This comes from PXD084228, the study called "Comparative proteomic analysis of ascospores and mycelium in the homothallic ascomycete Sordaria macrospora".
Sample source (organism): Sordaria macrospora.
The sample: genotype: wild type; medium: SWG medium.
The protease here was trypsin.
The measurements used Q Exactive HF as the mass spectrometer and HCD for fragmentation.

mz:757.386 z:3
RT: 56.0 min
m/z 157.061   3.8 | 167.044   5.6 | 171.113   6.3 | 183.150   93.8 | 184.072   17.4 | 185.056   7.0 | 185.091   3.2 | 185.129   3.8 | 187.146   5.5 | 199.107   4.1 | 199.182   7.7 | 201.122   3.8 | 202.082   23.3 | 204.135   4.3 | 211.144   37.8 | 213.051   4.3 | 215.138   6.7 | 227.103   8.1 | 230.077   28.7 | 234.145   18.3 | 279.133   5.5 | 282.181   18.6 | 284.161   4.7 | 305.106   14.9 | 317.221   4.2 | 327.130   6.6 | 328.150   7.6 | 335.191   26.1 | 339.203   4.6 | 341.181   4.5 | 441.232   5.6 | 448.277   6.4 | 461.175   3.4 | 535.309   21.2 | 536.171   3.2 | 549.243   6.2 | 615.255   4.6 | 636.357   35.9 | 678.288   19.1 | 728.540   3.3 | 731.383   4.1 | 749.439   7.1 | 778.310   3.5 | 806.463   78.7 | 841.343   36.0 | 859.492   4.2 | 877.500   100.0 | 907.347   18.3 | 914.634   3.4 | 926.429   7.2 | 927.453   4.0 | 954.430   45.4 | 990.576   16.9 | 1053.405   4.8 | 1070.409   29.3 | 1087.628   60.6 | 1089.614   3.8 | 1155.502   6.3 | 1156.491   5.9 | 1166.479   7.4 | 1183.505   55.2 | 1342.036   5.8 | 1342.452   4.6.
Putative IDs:
  NDPEANHEYLPIAGLTSLTSK 0.99
Mods: none | Formula: C99H156N26O35 | Calculated monoisotopic mass: 2269.1226 Da | Intensity explained: 77% | Bond coverage: 15 of 20 | Protein's organism: Sordaria macrospora
Peaks accounted for:
m/z 157.061   3.8 "unknown" | 167.044   5.6 "unknown" | 171.113   6.3 "internal GL" | 183.150   93.8 "internal LP-CO" | 184.072   17.4 "unknown" | 185.056   7.0 "unknown" | 185.091   3.2 "unknown" | 185.129   3.8 "internal IA" | 187.146   5.5 "internal LT-CO" | 199.107   4.1 "internal PE-CO" | 199.182   7.7 "unknown" | 201.122   3.8 "internal SL" | 202.082   23.3 "a(2)" | 204.135   4.3 "unknown" | 211.144   37.8 "internal LP" | 213.051   4.3 "b(2)-NH3" | 215.138   6.7 "internal LT" | 227.103   8.1 "internal PE" | 230.077   28.7 "b(2)" | 234.145   18.3 "y(2)" | 279.133   5.5 "unknown" | 282.181   18.6 "internal PIA" | 284.161   4.7 "unknown" | 305.106   14.9 "unknown" | 317.221   4.2 "unknown" | 327.130   6.6 "b(3)" | 328.150   7.6 "unknown" | 335.191   26.1 "y(3)" | 339.203   4.6 "internal PIAG" | 341.181   4.5 "unknown" | 441.232   5.6 "unknown" | 448.277   6.4 "y(4)" | 461.175   3.4 "unknown" | 535.309   21.2 "y(5)" | 536.171   3.2 "unknown" | 549.243   6.2 "internal PEANH" | 615.255   4.6 "unknown" | 636.357   35.9 "y(6)" | 678.288   19.1 "internal PEANHE" | 728.540   3.3 "unknown" | 731.383   4.1 "unknown" | 749.439   7.1 "y(7)" | 778.310   3.5 "b(7)" | 806.463   78.7 "y(8)" | 841.343   36.0 "unknown" | 859.492   4.2 "y(9)-H2O" | 877.500   100.0 "y(9)" | 907.347   18.3 "b(8)" | 914.634   3.4 "unknown" | 926.429   7.2 "unknown" | 927.453   4.0 "unknown" | 954.430   45.4 "unknown" | 990.576   16.9 "y(10)" | 1053.405   4.8 "unknown" | 1070.409   29.3 "b(9)" | 1087.628   60.6 "y(11)" | 1089.614   3.8 "unknown" | 1155.502   6.3 "a(10)" | 1156.491   5.9 "unknown" | 1166.479   7.4 "b(10)-NH3" | 1183.505   55.2 "b(10)" | 1342.036   5.8 "unknown" | 1342.452   4.6 "unknown".